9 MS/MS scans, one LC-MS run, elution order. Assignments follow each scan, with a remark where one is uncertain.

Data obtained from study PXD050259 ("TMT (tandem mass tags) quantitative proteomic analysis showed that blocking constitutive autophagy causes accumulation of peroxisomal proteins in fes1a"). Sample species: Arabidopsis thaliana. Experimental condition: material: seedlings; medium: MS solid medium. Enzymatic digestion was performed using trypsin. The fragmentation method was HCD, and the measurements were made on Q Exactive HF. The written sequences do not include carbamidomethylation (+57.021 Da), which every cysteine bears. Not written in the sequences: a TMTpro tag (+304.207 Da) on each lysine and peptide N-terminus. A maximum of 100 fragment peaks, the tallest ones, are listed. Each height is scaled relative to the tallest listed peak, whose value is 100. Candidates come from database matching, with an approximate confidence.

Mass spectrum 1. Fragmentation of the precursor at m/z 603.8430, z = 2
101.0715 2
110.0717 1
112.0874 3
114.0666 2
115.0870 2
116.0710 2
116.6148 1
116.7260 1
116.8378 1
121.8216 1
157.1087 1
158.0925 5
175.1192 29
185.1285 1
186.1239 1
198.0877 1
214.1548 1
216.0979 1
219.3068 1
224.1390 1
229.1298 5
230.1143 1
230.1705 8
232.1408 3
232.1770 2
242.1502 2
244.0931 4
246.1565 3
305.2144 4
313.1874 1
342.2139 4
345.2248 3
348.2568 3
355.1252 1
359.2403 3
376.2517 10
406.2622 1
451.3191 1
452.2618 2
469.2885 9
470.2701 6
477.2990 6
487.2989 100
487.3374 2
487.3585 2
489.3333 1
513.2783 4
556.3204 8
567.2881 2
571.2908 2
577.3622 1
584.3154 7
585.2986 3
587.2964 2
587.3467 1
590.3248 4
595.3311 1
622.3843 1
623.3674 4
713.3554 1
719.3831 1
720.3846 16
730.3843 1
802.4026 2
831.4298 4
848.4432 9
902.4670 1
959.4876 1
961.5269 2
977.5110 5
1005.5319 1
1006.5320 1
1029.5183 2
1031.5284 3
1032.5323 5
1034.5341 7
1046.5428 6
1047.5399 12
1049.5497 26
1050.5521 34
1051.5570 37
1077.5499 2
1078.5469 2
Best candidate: ATQN[Deamidated]QLAR - secure
Marked peaks:
175.12 y1
246.16 y2
359.24 y3
487.30 y4
730.38 y6
831.43 y7
376.25 b1
477.30 b2
720.38 b4
848.44 b5
961.53 b6
157.11 y1-H2O
158.09 y1-NH3
229.13 y2-NH3
342.21 y3-NH3
469.29 y4-H2O
470.27 y4-NH3
585.30 y5-NH3
713.36 y6-NH3
587.35 b3-H2O
348.26 a1
577.36 a3
595.33 parent-NH3++
185.13 int LA
214.15 int QL-CO
216.10 int QN[Deamidated]-CO
230.11 int TQ
242.15 int QL
244.09 int QN[Deamidated]
313.19 int QLA
101.07 Q immonium
112.09 R-NH3 immonium
305.21 tag ion

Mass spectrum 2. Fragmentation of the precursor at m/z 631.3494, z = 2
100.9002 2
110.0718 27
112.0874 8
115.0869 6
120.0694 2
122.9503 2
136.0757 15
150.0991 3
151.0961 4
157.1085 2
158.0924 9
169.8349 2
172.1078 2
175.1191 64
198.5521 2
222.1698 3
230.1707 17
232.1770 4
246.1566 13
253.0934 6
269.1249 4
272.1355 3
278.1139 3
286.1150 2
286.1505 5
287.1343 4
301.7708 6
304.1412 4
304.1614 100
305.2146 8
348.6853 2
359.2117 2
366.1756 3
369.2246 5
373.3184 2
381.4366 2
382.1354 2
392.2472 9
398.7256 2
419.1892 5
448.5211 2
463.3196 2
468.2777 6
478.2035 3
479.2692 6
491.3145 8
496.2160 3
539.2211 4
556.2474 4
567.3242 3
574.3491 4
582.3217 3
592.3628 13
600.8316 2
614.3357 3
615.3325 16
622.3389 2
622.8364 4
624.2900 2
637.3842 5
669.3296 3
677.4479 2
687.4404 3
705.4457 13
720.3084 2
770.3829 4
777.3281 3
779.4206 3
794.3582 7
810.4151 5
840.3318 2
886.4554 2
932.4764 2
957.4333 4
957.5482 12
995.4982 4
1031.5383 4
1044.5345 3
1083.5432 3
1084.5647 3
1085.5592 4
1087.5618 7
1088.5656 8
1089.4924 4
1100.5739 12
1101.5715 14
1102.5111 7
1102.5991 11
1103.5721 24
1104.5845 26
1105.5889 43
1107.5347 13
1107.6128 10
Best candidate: SVTLHDER via the M+1 peak - secure
Marked peaks:
175.12 y1
304.16 y2
419.19 y3
556.25 y4
669.33 y5
770.38 y6
392.25 b1
491.31 b2
592.36 b3
705.45 b4
479.27 b6++
157.11 y1-H2O
158.09 y1-NH3
286.15 y2-H2O
287.13 y2-NH3
539.22 y4-NH3
574.35 b3-H2O
687.44 b4-H2O
463.32 a2
677.45 a4
622.34 parent-NH3++
253.09 int HD
366.18 int LHD
382.14 int HDE
110.07 H immonium
112.09 R-NH3 immonium
305.21 tag ion
622.84 parent-NH3++ M+1

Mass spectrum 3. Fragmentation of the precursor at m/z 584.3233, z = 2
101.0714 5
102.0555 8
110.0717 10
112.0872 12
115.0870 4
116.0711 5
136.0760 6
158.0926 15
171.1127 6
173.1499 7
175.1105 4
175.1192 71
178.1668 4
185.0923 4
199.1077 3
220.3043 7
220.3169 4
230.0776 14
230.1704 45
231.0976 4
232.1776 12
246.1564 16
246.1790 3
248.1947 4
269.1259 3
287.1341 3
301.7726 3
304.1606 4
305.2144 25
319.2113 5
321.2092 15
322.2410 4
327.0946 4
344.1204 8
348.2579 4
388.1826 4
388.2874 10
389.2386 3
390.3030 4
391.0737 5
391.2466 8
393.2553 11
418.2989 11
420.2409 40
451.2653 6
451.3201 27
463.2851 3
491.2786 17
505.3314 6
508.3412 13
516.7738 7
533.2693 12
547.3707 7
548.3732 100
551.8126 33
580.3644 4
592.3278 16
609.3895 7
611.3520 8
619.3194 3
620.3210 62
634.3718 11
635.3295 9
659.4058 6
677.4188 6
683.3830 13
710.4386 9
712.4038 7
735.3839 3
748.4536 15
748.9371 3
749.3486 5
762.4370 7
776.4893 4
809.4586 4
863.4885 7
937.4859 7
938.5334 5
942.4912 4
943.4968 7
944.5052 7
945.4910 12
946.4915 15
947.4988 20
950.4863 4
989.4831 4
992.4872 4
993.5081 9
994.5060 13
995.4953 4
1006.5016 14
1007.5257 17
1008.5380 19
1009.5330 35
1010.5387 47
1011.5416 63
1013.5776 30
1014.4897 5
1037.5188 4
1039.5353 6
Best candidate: LSEQTER via the M+1 peak - favoured
Marked peaks:
175.12 y1
304.16 y2
533.27 y4
749.35 y6
418.30 b1
505.33 b2
634.37 b3
762.44 b4
863.49 b5
158.09 y1-NH3
287.13 y2-NH3
388.18 y3-NH3
390.30 a1
101.07 Q immonium
102.06 E immonium
112.09 R-NH3 immonium
305.21 tag ion

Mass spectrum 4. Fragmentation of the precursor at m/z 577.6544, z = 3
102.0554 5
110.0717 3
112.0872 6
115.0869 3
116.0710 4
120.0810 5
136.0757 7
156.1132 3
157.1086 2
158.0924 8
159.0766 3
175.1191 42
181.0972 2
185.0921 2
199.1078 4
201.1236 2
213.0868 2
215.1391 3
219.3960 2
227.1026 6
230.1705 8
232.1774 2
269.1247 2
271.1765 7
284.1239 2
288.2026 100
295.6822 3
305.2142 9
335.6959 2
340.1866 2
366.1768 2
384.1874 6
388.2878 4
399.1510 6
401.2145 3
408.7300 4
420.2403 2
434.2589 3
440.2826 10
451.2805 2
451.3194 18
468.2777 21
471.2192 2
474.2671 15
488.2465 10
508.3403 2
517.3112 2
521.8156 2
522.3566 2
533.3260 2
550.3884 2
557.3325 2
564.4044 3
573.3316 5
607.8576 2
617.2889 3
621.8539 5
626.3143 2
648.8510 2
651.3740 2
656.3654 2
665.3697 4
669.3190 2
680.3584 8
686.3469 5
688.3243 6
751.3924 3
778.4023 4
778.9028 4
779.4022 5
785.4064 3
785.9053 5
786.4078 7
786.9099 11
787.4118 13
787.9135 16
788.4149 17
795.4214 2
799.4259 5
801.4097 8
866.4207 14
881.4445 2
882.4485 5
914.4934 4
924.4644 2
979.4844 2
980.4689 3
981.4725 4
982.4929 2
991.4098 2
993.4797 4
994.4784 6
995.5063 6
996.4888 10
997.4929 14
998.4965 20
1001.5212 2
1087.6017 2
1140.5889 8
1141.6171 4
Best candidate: ERPELLAESPER via the M+1 peak - secure
Marked peaks:
175.12 y1
401.21 y3
488.25 y4
617.29 y5
688.32 y6
801.41 y7
914.49 y8
1140.59 y10
648.85 y11++
434.26 b1
295.68 b2++
408.73 b4++
521.82 b6++
557.33 b7++
621.85 b8++
665.37 b9++
157.11 y1-H2O
158.09 y1-NH3
384.19 y3-NH3
471.22 y4-NH3
573.33 b2-NH3
335.70 b3-NH3++
799.43 b4-NH3
656.37 b9-H2O++
340.19 int PEL
102.06 E immonium
112.09 R-NH3 immonium
305.21 tag ion

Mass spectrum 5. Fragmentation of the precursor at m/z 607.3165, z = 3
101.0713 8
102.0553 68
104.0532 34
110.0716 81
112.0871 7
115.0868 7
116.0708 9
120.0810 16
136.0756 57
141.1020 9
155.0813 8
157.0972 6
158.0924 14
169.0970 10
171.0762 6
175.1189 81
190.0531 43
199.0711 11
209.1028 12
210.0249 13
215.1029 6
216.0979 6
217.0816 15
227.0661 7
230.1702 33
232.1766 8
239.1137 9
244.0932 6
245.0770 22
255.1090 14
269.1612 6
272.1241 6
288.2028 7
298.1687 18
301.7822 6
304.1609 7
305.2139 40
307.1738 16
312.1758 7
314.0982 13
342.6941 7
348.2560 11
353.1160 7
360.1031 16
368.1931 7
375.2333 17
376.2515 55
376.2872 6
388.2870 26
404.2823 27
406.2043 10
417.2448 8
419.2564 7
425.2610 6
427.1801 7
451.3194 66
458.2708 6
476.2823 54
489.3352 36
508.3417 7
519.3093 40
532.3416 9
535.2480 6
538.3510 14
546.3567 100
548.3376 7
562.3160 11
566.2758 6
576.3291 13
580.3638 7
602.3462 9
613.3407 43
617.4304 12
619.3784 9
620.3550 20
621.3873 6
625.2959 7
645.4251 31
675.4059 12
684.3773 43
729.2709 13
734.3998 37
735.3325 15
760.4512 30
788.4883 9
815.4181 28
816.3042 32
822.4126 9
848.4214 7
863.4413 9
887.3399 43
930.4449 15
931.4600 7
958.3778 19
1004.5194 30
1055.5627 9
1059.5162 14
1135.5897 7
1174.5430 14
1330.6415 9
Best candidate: ALGVDEDMAHTSIR via the M+1 peak - secure
Marked peaks:
175.12 y1
288.20 y2
375.23 y3
476.28 y4
613.34 y5
307.17 y5++
684.38 y6
342.69 y6++
815.42 y7
930.44 y8
376.25 b1
489.34 b2
546.36 b3
645.43 b4
760.45 b5
1004.52 b7
158.09 y1-NH3
458.27 y4-H2O
298.17 y5-H2O++
348.26 a1
617.43 a4
272.12 int GVD
360.10 int DED
102.06 E immonium
104.05 M immonium
110.07 H immonium
112.09 R-NH3 immonium
305.21 tag ion

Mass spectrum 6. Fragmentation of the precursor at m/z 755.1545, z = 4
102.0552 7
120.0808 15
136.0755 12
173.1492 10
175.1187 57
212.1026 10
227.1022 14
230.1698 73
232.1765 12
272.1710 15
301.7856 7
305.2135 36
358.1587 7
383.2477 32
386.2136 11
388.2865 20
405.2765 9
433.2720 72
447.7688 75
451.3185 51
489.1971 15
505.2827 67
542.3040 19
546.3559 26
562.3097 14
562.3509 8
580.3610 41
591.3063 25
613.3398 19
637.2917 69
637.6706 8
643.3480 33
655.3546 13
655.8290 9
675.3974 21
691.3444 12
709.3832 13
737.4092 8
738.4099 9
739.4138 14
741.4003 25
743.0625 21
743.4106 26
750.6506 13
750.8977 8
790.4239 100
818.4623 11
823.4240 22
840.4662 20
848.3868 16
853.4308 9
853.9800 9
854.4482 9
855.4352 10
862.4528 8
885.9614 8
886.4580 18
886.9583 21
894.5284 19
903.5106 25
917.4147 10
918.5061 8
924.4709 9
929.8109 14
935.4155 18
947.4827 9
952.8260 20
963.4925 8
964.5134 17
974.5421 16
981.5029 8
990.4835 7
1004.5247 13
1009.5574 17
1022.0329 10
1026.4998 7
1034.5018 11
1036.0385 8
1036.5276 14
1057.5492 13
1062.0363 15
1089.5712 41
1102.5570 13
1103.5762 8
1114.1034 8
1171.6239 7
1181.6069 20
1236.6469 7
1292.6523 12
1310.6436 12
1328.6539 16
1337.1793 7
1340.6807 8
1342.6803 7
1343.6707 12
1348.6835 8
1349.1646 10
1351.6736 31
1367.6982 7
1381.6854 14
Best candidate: QLEDIADNKAEGDDESAKR via the M+1 peak - secure
Marked peaks:
175.12 y1
383.25 y4++
894.53 y5
447.77 y5++
1009.56 y6
505.28 y6++
1181.61 y8
591.31 y8++
1310.64 y9
655.83 y9++
1381.69 y10
691.34 y10++
964.51 y12++
643.35 y12+++
1022.03 y13++
1057.55 y14++
743.06 y15+++
433.27 b1
546.36 b2
675.40 b3
790.42 b4
903.51 b5
974.54 b6
1089.57 b7
818.46 b9++
853.98 b10++
918.51 b11++
1004.52 b13++
1062.04 b14++
405.28 a1
750.65 parent-NH3++++
358.16 int LED
102.06 E immonium
305.21 tag ion
750.90 parent-NH3++++ M+1

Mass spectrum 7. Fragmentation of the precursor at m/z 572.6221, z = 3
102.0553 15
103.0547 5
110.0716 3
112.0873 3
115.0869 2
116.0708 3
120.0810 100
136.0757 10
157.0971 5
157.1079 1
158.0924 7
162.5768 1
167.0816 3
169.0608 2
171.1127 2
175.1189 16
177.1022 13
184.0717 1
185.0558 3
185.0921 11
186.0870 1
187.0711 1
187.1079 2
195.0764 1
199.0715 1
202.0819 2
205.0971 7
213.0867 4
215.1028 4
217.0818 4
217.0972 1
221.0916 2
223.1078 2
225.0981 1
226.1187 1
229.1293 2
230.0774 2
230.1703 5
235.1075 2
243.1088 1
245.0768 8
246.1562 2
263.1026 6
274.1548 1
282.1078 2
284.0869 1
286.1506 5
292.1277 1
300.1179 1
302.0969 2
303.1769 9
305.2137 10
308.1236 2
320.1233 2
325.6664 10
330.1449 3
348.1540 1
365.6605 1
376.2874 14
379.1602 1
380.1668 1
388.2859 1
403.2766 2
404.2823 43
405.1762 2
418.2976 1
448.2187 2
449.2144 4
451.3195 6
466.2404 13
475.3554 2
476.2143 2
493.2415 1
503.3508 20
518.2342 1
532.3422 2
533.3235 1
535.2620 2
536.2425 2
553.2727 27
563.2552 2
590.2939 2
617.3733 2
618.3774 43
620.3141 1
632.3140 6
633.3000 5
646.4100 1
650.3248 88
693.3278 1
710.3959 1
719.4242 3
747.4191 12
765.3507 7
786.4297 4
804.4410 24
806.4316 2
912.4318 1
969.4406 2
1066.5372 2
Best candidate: VVDEGFDPSYGAR - secure
Marked peaks:
175.12 y1
246.16 y2
303.18 y3
466.24 y4
553.27 y5
650.32 y6
325.67 y6++
765.35 y7
969.44 y9
405.18 y11+++
404.28 b1
503.35 b2
618.38 b3
747.42 b4
804.44 b5
1066.54 b7
157.11 y1-H2O
158.09 y1-NH3
229.13 y2-NH3
286.15 y3-NH3
449.21 y4-NH3
535.26 y5-H2O
536.24 y5-NH3
632.31 y6-H2O
633.30 y6-NH3
476.21 y9-H2O++
786.43 b5-H2O
376.29 a1
475.36 a2
719.42 a4
157.10 int PS-CO
167.08 int PS-H2O
169.06 int EG-H2O
177.10 int GF-CO
185.09 int PS
187.07 int EG
187.11 int VD-CO
205.10 int GF
213.09 int DP
215.10 int VD
217.08 int DE-CO
221.09 int YG
235.11 int FD-CO
245.08 int DE
263.10 int FD
282.11 int DPS-H2O
284.09 int DEG-H2O
292.13 int YGA
300.12 int DPS
302.10 int DEG
308.12 int SYG
320.12 int GFD
330.14 int PSY-H2O
348.15 int PSY
379.16 int SYGA
102.06 E immonium
112.09 R-NH3 immonium
120.08 F immonium
136.08 Y immonium
305.21 tag ion

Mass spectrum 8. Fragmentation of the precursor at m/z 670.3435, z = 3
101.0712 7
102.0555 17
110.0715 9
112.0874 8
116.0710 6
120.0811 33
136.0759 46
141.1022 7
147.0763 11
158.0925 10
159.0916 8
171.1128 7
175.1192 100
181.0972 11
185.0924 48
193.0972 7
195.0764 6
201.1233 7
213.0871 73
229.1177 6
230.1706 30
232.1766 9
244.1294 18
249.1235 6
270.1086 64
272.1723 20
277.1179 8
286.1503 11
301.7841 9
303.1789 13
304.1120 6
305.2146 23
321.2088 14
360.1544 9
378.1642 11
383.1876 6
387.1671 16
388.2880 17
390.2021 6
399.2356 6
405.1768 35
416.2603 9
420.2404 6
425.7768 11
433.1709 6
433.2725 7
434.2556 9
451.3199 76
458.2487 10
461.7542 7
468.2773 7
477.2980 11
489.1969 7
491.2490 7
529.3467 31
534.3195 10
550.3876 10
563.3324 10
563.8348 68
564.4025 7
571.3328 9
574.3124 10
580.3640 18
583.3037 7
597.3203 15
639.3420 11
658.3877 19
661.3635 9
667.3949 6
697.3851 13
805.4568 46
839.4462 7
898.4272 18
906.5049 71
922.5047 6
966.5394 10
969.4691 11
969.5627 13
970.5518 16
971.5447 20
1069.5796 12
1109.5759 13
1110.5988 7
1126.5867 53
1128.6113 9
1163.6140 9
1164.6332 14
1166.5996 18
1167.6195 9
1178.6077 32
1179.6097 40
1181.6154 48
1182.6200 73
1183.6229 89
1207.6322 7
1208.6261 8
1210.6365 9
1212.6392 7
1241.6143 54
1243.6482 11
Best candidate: YEWDAVTGDSEK via the M+1 peak - probable
Marked peaks:
451.32 y1
580.36 y2
667.39 y3
839.45 y5
1110.60 y8
468.28 b1
597.32 b2
898.43 b4
969.47 b5
563.33 y2-NH3
102.06 E immonium
136.08 Y immonium
159.09 W immonium
305.21 tag ion

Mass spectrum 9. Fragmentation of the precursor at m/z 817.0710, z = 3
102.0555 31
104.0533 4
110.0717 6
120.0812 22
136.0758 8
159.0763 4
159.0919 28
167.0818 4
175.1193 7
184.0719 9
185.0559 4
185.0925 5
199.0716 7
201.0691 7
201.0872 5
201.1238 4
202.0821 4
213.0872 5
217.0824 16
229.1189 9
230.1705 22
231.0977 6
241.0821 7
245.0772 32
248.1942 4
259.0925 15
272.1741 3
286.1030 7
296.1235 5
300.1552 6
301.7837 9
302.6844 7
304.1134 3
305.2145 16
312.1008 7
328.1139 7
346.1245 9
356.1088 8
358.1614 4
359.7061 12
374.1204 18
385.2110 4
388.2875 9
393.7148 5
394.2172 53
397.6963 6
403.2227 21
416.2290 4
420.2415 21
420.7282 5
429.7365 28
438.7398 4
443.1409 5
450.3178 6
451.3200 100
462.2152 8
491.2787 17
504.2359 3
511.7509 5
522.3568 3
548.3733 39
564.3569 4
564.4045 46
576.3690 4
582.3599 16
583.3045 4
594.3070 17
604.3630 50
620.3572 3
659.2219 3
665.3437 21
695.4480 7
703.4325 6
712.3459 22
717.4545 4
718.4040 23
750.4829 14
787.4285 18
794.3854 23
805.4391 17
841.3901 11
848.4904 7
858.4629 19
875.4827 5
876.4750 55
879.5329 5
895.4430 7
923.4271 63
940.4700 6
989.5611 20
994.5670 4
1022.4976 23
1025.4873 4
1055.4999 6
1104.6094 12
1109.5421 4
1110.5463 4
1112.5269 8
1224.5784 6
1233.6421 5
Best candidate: SSDAEEVSDTEDEWLK via the M+1 peak - secure
Marked peaks:
451.32 y1
564.40 y2
750.48 y3
879.53 y4
594.31 b3
665.34 b4
794.39 b5
923.43 b6
1022.50 b7
1109.54 b8
286.10 int SDT-H2O
304.11 int SDT
328.11 int DTE-H2O
346.12 int DTE
356.11 int EDE-H2O
358.16 int EEV
374.12 int EDE
102.06 E immonium
159.09 W immonium
305.21 tag ion
1110.55 b8 M+1